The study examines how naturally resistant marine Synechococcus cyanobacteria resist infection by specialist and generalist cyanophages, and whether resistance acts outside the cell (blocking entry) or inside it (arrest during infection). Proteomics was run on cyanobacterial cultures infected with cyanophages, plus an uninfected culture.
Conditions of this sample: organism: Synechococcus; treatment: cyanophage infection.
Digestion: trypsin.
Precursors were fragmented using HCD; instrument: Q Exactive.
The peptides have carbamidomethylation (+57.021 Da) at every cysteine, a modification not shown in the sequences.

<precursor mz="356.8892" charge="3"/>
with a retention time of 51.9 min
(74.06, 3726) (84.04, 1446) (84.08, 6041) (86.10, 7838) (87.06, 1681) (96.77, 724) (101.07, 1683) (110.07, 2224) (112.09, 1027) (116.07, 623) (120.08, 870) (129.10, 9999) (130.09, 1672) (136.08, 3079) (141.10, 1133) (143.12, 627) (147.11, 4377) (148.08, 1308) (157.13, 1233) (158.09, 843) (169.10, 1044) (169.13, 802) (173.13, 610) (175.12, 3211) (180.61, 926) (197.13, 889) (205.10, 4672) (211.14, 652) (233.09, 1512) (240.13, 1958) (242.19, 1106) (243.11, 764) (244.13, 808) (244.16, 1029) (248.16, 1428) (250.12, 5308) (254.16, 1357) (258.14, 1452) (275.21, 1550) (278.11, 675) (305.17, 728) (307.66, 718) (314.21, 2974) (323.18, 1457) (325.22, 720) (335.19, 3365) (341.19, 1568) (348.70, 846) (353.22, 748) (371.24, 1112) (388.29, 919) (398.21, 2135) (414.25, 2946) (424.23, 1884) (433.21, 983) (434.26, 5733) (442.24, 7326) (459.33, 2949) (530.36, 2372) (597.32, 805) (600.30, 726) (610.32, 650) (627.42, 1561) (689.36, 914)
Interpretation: RPSTPAALKK (confident)
PTMs: none
Elemental formula: C47H85N15O13
Calculated monoisotopic mass: 1067.6451 Da
Precursor error: +0.6 ppm
Share of listed intensity explained: 51%
Precursor neutral mass: 1067.646 Da
Explained peaks: 74.06 (y1(2+)), 84.08 (immonium K-NH3), 86.10 (immonium L/I), 112.09 (immonium R-NH3), 129.10 (y1-H2O), 130.09 (y1-NH3), 147.11 (y1), 240.13 (int(PAA)), 254.16 (b2), 275.21 (y2), 314.21 (y6(2+)), 323.18 (b3-H2O), 341.19 (b3), 353.22 (int(PAAL)), 388.29 (y3), 414.25 (a4), 424.23 (b4-H2O), 442.24 (b4), 459.33 (y4), 530.36 (y5), 627.42 (y6)